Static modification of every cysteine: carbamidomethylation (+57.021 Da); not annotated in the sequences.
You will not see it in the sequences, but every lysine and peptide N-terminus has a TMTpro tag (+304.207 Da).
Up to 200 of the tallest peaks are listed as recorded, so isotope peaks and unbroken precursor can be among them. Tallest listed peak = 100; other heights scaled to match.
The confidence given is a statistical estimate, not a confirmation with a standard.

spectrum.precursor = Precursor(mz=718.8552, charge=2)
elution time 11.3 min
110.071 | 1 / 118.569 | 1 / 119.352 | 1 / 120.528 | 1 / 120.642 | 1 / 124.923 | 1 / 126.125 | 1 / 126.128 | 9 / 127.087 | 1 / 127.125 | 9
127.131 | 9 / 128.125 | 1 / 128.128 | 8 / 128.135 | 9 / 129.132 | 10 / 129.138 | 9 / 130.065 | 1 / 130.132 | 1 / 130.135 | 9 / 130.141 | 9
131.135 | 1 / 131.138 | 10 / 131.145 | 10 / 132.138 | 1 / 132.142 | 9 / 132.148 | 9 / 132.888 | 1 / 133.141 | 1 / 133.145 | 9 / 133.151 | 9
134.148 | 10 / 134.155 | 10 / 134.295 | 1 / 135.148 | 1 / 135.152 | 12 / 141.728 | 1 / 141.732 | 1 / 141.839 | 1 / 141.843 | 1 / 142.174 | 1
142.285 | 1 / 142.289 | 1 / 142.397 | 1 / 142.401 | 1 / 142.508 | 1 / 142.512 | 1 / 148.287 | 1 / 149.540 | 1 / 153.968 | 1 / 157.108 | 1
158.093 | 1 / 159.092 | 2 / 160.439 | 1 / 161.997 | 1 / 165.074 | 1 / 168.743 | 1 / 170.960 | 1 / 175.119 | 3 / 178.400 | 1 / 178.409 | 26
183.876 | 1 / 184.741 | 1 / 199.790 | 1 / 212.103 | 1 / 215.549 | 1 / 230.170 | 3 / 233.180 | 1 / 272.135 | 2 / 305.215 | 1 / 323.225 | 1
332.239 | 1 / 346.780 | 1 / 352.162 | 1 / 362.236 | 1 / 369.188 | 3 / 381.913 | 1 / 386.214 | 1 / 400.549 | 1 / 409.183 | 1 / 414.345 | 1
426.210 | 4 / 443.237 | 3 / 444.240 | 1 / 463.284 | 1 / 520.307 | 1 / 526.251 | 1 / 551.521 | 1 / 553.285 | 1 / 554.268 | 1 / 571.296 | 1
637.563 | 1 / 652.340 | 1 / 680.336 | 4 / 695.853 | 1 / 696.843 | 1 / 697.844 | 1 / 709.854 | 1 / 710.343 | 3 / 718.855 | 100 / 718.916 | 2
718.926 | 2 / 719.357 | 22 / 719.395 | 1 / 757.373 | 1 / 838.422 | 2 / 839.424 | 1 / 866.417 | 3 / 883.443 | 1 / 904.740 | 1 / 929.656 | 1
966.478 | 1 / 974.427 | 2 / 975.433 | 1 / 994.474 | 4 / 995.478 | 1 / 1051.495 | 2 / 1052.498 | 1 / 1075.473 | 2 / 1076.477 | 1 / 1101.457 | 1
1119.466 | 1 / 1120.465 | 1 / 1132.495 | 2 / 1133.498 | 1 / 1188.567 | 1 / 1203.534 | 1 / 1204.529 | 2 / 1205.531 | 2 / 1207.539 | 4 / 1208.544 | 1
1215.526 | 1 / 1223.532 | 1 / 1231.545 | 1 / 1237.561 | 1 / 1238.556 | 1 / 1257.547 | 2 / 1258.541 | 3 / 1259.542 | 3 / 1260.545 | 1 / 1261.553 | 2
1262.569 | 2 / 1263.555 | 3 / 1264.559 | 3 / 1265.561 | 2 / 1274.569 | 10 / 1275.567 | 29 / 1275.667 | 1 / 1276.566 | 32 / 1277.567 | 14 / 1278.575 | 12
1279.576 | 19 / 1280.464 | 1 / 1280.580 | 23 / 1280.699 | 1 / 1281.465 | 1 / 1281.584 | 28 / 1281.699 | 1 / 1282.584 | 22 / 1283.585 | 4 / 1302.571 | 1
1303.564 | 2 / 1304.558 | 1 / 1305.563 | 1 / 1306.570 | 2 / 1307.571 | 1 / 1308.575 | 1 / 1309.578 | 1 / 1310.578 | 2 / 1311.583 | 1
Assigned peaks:
mz,ion
175.119,y1 +R
386.214,y3 +PN
443.237,y4 +G
571.296,y5 +Q
757.373,y6 +W
974.427,y8 +GC
1075.473,y9 +T
362.236,b1 +G
463.284,b2 +T
520.307,b3 +G
680.336,b4 +C
866.417,b5 +W
994.474,b6 +Q
1051.495,b7 +G
157.108,y1-H2O
158.093,y1-NH3
272.135,y2-NH3
369.188,y3-NH3
426.210,y4-NH3
554.268,y5-NH3
652.340,a4
838.422,a5
966.478,a6
709.854,prec-H2O++
710.343,prec-NH3++
718.855,prec++
159.092,immonium W
305.215,intact tag
126.125,tag reporter
126.128,tag reporter
127.125,tag reporter
127.131,tag reporter
128.125,tag reporter
128.128,tag reporter
128.135,tag reporter
129.132,tag reporter
129.138,tag reporter
130.132,tag reporter
130.135,tag reporter
130.141,tag reporter
131.135,tag reporter
131.138,tag reporter
131.145,tag reporter
132.138,tag reporter
132.142,tag reporter
132.148,tag reporter
133.141,tag reporter
133.145,tag reporter
133.151,tag reporter
134.148,tag reporter
134.155,tag reporter
135.148,tag reporter
135.152,tag reporter
444.240,y4 isotope
719.357,prec++ isotope
839.424,a5 isotope
975.433,y8 isotope
995.478,b6 isotope
1052.498,b7 isotope
1076.477,y9 isotope
Call: GTGCWQGPNR
Confidence in the match: secure
Mods: only the fixed ones; Calculated mass: 1435.6951 Da; Precursor mass error: +0.5 ppm; Intensity explained: 53%; Bonds covered: 8 of 9; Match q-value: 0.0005; Species: Homo sapiens; Termini: one end was not made by the enzyme

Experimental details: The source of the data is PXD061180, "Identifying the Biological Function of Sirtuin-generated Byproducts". Taxon: Homo sapiens. Experimental condition: strain: HCT116; material: cell lysate; extract: soluble fraction after 48-58 °C heat gradient; multiplexed treatments: water control, O-acetyl-ADP-ribose, ADP-ribose, nicotinamide, NAD, AMP (1 mM each). Digestion protease: trypsin. The measurements used Orbitrap Fusion Lumos as the mass spectrometer and HCD for fragmentation.